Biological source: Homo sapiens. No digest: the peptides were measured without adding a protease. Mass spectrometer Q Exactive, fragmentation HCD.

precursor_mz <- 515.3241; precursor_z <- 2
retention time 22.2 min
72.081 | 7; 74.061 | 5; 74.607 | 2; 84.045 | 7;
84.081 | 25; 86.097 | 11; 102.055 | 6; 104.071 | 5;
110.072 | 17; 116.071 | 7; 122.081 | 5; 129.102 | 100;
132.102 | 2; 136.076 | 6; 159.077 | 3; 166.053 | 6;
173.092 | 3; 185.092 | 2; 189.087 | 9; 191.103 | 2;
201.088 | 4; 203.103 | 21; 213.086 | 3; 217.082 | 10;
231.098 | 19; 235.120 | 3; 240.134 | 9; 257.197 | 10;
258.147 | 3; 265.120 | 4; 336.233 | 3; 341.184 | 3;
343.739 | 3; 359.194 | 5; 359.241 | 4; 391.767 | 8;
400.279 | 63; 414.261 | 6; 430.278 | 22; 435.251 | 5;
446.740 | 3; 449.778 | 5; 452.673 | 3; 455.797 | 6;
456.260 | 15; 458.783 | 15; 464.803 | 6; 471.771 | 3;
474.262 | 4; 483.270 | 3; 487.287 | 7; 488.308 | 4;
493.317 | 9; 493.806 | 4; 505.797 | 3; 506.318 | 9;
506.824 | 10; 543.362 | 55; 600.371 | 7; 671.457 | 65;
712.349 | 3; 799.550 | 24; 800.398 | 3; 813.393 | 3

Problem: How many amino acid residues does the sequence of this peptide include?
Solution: 9 residues long.

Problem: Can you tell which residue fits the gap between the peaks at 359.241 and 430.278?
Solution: Observed difference: 71.037. Matching residue: alanine (A). Residue mass: 71.037.

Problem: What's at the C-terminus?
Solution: Leucine or isoleucine (L/I)

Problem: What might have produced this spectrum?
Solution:
#1 TEKKIARAL, 99%

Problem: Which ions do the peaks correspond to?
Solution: 74.061 a1, 84.045 imm(E-H2O), 84.081 imm(K-NH3), 86.097 imm(L/I), 102.055 imm(E), 132.102 y1, 203.103 a2, 213.086 b2-H2O, 231.098 b2, 240.134 int(EK-H2O), 257.197 int(KK), 258.147 int(EK), 336.233 y6++, 341.184 b3-H2O, 359.194 b3, 359.241 y3, 391.767 y7-NH3++, 400.279 y7++, 414.261 b7++, 430.278 y4, 449.778 b8++, 455.797 y8-H2O++, 464.803 y8++, 487.287 b4, 506.318 prec-H2O++, 506.824 prec-H2O++ M+1, 543.362 y5, 600.371 b5, 671.457 y6, 799.550 y7